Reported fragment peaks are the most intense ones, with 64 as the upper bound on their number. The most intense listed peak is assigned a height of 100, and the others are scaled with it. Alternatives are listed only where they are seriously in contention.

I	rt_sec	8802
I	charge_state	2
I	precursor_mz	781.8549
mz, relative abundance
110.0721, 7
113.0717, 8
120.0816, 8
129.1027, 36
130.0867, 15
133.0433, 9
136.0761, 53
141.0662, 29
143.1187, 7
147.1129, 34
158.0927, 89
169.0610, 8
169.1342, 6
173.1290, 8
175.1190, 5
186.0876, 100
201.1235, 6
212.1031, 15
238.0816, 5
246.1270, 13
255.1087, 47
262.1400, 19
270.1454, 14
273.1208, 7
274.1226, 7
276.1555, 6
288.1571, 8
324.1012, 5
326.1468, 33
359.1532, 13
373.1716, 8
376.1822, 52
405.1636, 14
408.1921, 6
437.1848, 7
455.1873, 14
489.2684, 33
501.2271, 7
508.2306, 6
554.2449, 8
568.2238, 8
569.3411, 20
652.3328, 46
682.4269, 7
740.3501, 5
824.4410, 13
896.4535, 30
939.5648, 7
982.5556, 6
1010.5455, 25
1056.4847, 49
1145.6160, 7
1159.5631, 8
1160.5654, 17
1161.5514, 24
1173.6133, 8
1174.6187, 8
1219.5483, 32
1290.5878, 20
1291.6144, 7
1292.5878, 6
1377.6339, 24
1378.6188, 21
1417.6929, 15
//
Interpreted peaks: y1 at 147.1129; y2 at 262.1400; y3 at 376.1822; y4 at 489.2684; y5 at 652.3328; y7 at 896.4535; y8 at 1056.4847; y9 at 1219.5483; y10 at 1290.5878; y11 at 1377.6339; b2 at 186.0876; b3 at 273.1208; y1-H2O at 129.1027; y1-NH3 at 130.0867; y3-NH3 at 359.1532; b2-NH3 at 169.0610; b3-H2O at 255.1087; b4-H2O at 326.1468; a2 at 158.0927; internal-C[Carbamidomethyl]L-CO at 246.1270; internal-C[Carbamidomethyl]L at 274.1226; internal-YC[Carbamidomethyl] at 324.1012; internal-C[Carbamidomethyl]LM at 405.1636; internal-YC[Carbamidomethyl]L at 437.1848; internal-YC[Carbamidomethyl]LM at 568.2238; imm(C(cam)) at 133.0433; imm(Y) at 136.0761
Call: NASAYC[Carbamidomethyl]LMYINDK
ID confidence: confident, 99%
Chemical formula: C67H103N17O22S2 | Monoisotopic mass: 1561.6905 Da | Precursor mass error: +3.0 ppm | Bonds covered: 10 of 12 | Species: Homo sapiens | Precursor neutral mass: 1561.695 Da | Residues whose order the peaks leave open: N1-A2, L7-M8

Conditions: The analysed material came from Homo sapiens. Sample details: strain: HEK293T; material: cells; method: Q Exactive, data-dependent MS/MS. The proteins had been digested by trypsin. The experiment used HCD for fragmentation.